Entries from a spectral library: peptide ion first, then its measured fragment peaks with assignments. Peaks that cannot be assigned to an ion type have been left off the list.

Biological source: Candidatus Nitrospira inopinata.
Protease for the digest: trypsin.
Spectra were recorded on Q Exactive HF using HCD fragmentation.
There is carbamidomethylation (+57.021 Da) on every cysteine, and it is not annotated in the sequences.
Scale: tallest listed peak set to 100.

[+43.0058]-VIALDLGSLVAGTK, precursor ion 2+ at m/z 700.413
115.087 28 a1+
129.103 11 y1-H2O+
143.082 49 b1+
228.135 28 internal VAG
256.166 100 b2+
305.182 15 y3+
327.203 78 b3+
341.219 73 internal LVAG
376.219 31 y4+
413.241 23 internal IALD
440.286 9 b4+
472.260 25 y10-NH3++
475.286 10 y5+
675.404 15 y7+
732.426 42 y8+
845.510 17 y9+
960.535 35 y10+
1073.619 15 y11+
1144.660 13 y12+
Confidence: probable